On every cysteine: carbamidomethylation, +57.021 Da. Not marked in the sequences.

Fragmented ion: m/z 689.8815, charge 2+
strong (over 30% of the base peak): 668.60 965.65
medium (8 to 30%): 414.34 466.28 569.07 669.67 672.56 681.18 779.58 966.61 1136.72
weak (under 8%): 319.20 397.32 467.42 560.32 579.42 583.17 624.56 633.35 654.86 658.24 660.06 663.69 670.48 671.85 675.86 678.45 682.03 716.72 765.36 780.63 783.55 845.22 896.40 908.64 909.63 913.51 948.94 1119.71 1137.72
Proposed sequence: IEK(carb)GESLIFTAK (confidence 0.90)
PTMs: carbamylation on K3; Calculated monoisotopic mass: 1377.7504 Da; Error: -1.4 ppm; Backbone bonds with an ion: 7 of 11; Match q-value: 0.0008; From protein: Trigger factor (tig, P80698); Organism: Bacillus subtilis; Precursor neutral mass: 1377.748 Da
Ions assigned: 319.20 [y3], 466.28 [y4], 579.42 [y5], 779.58 [y7], 908.64 [y8], 965.65 [y9], 1136.72 [y10], 569.07 [y10^2], 414.34 [b3], 913.51 [b8], 1119.71 [y10-NH3], 397.32 [b3-NH3], 783.55 [b7-NH3], 681.18 [prec-H2O^2], 467.42 [y4 iso1], 780.63 [y7 iso1], 909.63 [y8 iso1], 966.61 [y9 iso1], 1137.72 [y10 iso1]

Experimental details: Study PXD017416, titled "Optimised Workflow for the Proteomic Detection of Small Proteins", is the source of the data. Derived from Bacillus subtilis subsp. subtilis str. 168. The sample: strain: 168 trp+; material: cells; extract: Lys-C digest; method: LTQ Orbitrap Elite, CID. The peptide ions were fragmented by CID. Fragments were measured at unit resolution, so match them within 0.5 m/z.